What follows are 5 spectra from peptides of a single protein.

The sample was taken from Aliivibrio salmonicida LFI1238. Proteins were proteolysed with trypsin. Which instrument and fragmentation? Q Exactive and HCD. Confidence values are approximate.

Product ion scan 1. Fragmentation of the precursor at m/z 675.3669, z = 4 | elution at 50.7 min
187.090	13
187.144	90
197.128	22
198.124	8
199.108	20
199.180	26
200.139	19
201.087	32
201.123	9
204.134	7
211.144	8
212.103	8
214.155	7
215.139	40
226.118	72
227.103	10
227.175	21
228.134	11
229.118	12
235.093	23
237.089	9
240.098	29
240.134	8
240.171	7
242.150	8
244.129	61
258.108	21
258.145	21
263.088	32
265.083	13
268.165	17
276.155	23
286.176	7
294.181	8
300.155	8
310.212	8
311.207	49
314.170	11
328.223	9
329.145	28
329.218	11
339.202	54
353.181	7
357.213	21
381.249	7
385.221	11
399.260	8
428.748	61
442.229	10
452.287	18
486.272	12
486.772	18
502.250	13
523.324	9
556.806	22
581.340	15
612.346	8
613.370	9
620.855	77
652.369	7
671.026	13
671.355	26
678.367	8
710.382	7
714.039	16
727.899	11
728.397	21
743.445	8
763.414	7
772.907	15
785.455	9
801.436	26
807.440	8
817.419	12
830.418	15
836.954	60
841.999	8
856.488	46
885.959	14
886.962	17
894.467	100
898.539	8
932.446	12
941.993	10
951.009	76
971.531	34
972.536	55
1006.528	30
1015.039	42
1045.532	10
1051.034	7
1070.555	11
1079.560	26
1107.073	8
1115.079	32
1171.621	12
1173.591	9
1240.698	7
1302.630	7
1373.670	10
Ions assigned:
mz,ion
276.155,y2
502.250,y4
856.488,y7
428.748,y7 2+
1240.698,y10
620.855,y10 2+
678.367,y11 2+
727.899,y12 2+
801.436,y13 2+
836.954,y14 2+
894.467,y15 2+
951.009,y16 2+
1015.039,y17 2+
1079.560,y18 2+
1115.079,y19 2+
1171.621,y20 2+
244.129,b3
357.213,b4
258.145,y2-H2O
612.346,y10-NH3 2+
885.959,y15-NH3 2+
1006.528,y17-NH3 2+
1070.555,y18-H2O 2+
226.118,b3-H2O
339.202,b4-H2O
452.287,b5-H2O
523.324,b6-H2O
652.369,b7-H2O
329.218,a4
187.144,TI-CO internal
197.128,VP internal
199.108,PE-CO internal
199.180,IL-CO internal
201.087,AE internal
201.123,LD-CO internal
214.155,QL-CO internal
215.139,TI internal
227.103,PE internal
227.175,IL internal
229.118,LD internal
240.098,EQ-H2O internal
242.150,QL internal
258.108,EQ internal
268.165,ATI-H2O internal
286.176,ATI internal
300.155,LDA internal
310.212,TIL-H2O internal
314.170,LAE internal
328.223,TIL internal
329.145,AEQ internal
385.221,DLR internal
399.260,ATIL internal
442.229,LAEQ internal
Likeliest peptide: AATILAEQLDAFVDLRDVRVPEEK
Confidence in the match: high, 99%
Runners-up: none

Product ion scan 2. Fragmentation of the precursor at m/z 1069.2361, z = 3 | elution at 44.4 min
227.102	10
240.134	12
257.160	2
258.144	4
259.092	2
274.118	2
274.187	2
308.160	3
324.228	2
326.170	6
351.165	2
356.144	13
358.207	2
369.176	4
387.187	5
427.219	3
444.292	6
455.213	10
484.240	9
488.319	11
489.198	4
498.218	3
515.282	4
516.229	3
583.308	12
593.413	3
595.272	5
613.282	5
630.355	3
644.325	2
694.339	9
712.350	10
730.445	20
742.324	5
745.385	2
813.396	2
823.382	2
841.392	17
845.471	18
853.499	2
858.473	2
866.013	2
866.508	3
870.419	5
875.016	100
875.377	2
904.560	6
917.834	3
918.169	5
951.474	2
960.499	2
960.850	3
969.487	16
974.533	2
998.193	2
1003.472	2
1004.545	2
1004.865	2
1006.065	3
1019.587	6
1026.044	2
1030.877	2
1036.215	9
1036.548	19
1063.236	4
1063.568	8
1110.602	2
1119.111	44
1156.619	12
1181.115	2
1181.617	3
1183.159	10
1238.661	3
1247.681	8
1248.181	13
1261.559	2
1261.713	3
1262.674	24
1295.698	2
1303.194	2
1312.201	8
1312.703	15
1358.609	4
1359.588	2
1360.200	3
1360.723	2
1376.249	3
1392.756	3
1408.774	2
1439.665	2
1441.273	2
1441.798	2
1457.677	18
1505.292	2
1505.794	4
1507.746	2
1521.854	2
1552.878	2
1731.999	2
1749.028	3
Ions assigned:
mz,ion
274.187,y2
488.319,y4
730.445,y6
845.471,y7
960.499,y8
1156.619,y10
1749.028,y15
875.016,y15 2+
1006.065,y17 2+
1119.111,y19 2+
1183.159,y20 2+
1247.681,y21 2+
1312.201,y22 2+
1376.249,y23 2+
960.850,y24 3+
1505.292,y25 2+
1036.215,y26 3+
326.170,b3
455.213,b4
583.308,b5
712.350,b6
841.392,b7
969.487,b8
1457.677,b12
1181.115,b20 2+
257.160,y2-NH3
358.207,y3-NH3
1295.698,y11-NH3
1408.774,y12-NH3
1521.854,y13-NH3
1731.999,y15-NH3
866.013,y15-H2O 2+
866.508,y15-NH3 2+
1110.602,y19-NH3 2+
1303.194,y22-H2O 2+
308.160,b3-H2O
694.339,b6-H2O
823.382,b7-H2O
951.474,b8-H2O
1439.665,b12-H2O
427.219,a4
813.396,a7
1063.236,precursor-H2O 3+
1063.568,precursor-NH3 3+
227.102,PE internal
240.134,EK-H2O internal
258.144,EK internal
259.092,EE internal
324.228,PIL internal
356.144,PEE internal
369.176,EEK-H2O internal
387.187,EEK internal
484.240,PEEK internal
489.198,PEFD internal
515.282,KEEK internal
516.229,EEKE internal
593.413,PILLR internal
613.282,PEEKE internal
742.324,PEEKEE internal
1036.548,y26 3+ isotope
1181.617,b20 2+ isotope
1248.181,y21 2+ isotope
1312.703,y22 2+ isotope
1505.794,y25 2+ isotope
Likeliest peptide: VPEEKEEKPEFDPILLRPVDDLELTVR
Confidence in the match: high, 99%
Runners-up: none

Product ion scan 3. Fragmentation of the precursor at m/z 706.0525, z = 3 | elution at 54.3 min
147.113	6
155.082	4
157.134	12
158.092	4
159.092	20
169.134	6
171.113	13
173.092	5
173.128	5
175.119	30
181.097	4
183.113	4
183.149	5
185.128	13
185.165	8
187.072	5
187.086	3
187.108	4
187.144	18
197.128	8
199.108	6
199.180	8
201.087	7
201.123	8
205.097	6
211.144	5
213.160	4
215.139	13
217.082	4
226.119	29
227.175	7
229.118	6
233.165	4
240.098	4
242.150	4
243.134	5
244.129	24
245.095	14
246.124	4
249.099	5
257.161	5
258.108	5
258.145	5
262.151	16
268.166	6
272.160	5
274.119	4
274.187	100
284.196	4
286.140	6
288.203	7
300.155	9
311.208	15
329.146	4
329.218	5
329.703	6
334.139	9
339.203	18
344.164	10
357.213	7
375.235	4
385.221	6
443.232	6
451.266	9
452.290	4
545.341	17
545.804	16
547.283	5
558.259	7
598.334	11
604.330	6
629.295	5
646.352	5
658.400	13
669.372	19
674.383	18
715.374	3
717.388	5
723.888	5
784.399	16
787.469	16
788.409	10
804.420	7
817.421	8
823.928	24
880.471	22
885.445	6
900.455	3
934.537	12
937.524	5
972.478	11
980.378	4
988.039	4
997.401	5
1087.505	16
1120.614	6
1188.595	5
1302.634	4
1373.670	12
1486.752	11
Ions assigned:
mz,ion
175.119,y1
274.187,y2
658.400,y5
329.703,y5 2+
545.804,y9 2+
723.888,y12 2+
788.409,y13 2+
823.928,y14 2+
880.471,y15 2+
244.129,b3
357.213,b4
158.092,y1-NH3
257.161,y2-NH3
1188.595,y10-NH3
715.374,y12-NH3 2+
226.119,b3-H2O
339.203,b4-H2O
452.290,b5-H2O
329.218,a4
300.155,LDA internal
329.146,AEQ internal
334.139,DAF internal
385.221,DLR internal
Likeliest peptide: AATILAEQLDAFVDLRDVR
Confidence in the match: high, 99%
Runners-up: none

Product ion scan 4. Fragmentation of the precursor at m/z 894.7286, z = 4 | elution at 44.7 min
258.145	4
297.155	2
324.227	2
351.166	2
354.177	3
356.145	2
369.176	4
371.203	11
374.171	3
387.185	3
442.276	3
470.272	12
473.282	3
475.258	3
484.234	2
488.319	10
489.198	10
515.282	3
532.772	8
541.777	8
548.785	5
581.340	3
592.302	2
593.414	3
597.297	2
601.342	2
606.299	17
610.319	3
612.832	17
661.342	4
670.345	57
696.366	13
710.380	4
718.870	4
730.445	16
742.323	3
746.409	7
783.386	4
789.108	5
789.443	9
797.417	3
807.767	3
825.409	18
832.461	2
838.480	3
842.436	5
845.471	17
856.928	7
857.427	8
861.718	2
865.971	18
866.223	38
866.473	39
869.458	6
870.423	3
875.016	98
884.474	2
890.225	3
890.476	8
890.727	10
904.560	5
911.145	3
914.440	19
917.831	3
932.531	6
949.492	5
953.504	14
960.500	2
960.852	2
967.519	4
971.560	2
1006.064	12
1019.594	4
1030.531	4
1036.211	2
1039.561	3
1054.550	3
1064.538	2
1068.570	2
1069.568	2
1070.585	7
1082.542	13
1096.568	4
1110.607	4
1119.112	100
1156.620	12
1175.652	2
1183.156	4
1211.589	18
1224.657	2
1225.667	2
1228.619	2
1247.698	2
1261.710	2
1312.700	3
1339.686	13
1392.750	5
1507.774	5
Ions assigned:
mz,ion
488.319,y4
730.445,y6
845.471,y7
960.500,y8
1156.620,y10
875.016,y15 2+
932.531,y16 2+
1006.064,y17 2+
1070.585,y18 2+
1119.112,y19 2+
746.409,y19 3+
1183.156,y20 2+
789.108,y20 3+
917.831,y23 3+
960.852,y24 3+
1036.211,y26 3+
865.971,y29 4+
371.203,b3
470.272,b4
696.366,b6
825.409,b7
953.504,b8
1082.542,b9
541.777,b9 2+
1211.589,b10
606.299,b10 2+
1339.686,b11
670.345,b11 2+
718.870,b12 2+
783.386,b13 2+
856.928,b14 2+
914.440,b15 2+
911.145,b23 3+
949.492,b24 3+
1110.607,y19-NH3 2+
354.177,b3-NH3
1064.538,b9-H2O
532.772,b9-H2O 2+
597.297,b10-H2O 2+
661.342,b11-H2O 2+
442.276,a4
797.417,a7
1054.550,a9
890.225,precursor-H2O 4+
890.476,precursor-NH3 4+
258.145,EK internal
324.227,PIL internal
356.145,PEE internal
369.176,EEK-H2O internal
374.171,PEF internal
387.185,EEK internal
489.198,PEFD internal
515.282,KEEK internal
593.414,PILLR internal
742.323,PEEKEE internal
789.443,y20 3+ isotope
857.427,b14 2+ isotope
866.223,y29 4+ isotope
866.473,y29 4+ 2nd isotope
890.727,precursor-NH3 4+ isotope
Likeliest peptide: DVRVPEEKEEKPEFDPILLRPVDDLELTVR
Confidence in the match: high, 99%
Runners-up: none

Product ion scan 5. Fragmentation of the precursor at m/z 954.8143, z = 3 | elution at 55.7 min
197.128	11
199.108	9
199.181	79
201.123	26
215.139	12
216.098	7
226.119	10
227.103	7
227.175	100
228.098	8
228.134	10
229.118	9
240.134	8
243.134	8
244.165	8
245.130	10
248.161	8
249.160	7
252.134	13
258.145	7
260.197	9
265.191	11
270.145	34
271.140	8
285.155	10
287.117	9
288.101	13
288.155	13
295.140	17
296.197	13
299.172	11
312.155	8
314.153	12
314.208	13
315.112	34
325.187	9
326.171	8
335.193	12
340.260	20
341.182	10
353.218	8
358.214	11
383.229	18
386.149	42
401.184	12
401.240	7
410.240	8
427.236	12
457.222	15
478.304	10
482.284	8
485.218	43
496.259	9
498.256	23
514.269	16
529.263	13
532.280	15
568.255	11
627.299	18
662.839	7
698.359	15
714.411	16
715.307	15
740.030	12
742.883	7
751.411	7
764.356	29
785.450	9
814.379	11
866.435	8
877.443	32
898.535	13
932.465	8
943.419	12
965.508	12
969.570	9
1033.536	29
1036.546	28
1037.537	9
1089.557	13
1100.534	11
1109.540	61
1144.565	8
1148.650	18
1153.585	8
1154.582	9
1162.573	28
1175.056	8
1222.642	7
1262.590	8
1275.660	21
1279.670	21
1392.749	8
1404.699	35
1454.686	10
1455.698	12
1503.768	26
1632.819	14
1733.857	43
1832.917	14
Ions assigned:
mz,ion
248.161,y2
335.193,y3
498.256,y4
627.299,y5
314.153,y5 2+
764.356,y6
877.443,y7
1033.536,y9
1162.573,y10
1275.660,y11
1404.699,y12
1503.768,y13
1632.819,y14
1733.857,y15
1832.917,y16
1109.540,y20 2+
1175.056,y21 2+
227.175,b2
340.260,b3
1144.565,y10-H2O
1100.534,y20-H2O 2+
199.181,a2
270.145,LSS-H2O internal
288.155,LSS internal
296.197,LLS-H2O internal
314.208,LLS internal
315.112,PGC[+57.0215] internal
386.149,PGC[+57.0215]A internal
401.240,LLSS internal
485.218,PGC[+57.0215]AV internal
Likeliest peptide: ILLSSMPGC[+57.0215]AVTEVEIEGVLHEYSTK
Confidence in the match: high, 99%
Runners-up: none

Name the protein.
DNA-directed RNA polymerase subunit alpha (rpoA, B6EPU9).

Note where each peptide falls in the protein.
ILLSSMPGCAVTEVEIEGVLHEYSTK (46-71), AATILAEQLDAFVDLRDVR (220-238), AATILAEQLDAFVDLRDVRVPEEK (220-243), DVRVPEEKEEKPEFDPILLRPVDDLELTVR (236-265), VPEEKEEKPEFDPILLRPVDDLELTVR (239-265).

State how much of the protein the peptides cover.
Residues covered: 72; residues in the protein: 329; coverage: 22%.